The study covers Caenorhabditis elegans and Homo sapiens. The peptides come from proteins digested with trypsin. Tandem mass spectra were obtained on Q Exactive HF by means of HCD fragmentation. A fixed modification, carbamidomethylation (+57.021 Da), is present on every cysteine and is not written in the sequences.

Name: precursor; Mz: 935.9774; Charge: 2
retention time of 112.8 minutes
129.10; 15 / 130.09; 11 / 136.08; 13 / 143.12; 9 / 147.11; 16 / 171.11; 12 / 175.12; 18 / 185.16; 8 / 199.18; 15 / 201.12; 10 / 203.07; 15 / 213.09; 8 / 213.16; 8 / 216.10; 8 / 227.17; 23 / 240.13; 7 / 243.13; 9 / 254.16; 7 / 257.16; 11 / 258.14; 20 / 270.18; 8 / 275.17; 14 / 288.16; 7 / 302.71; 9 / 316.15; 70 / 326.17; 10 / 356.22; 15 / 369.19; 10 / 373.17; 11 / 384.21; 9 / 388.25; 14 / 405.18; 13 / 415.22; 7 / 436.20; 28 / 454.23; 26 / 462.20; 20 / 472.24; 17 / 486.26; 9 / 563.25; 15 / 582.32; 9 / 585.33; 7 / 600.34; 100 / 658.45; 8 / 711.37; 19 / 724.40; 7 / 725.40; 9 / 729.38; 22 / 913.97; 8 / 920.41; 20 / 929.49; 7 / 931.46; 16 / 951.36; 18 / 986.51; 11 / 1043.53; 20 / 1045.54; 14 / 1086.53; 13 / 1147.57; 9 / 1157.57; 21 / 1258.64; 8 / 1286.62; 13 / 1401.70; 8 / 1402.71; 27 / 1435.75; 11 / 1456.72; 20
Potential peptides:
1) SDLVGLENGGSIEPDIQK - 99%
Mods: none
Formula: C79H131N21O31
Theoretical neutral mass: 1869.9320 Da
Precursor mass error: +4.4 ppm
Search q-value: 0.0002
From protein: Uncharacterized protein (B0454.5, O17168)
Protein positions: 4-21
Organism: Caenorhabditis elegans
Precursor neutral mass: 1869.940 Da
Fragment annotation: 147.11 y1; 275.17 y2; 388.25 y3; 600.34 y5; 729.38 y6; 929.49 y8; 986.51 y9; 1043.53 y10; 1157.57 y11; 1286.62 y12; 1456.72 y14; 203.07 b2; 316.15 b3; 415.22 b4; 472.24 b5; 585.33 b6; 129.10 y1-18; 130.09 y1-17; 257.16 y2-18; 258.14 y2-17; 486.26 y4-17; 582.32 y5-18; 711.37 y6-18; 454.23 b5-18; 288.16 a3; 143.12 internal GL-28; 171.11 internal GL; 185.16 internal LV-28; 201.12 internal SI; 213.09 internal PD; 213.16 internal LV; 243.13 internal LE; 270.18 internal LVG; 326.17 internal PDI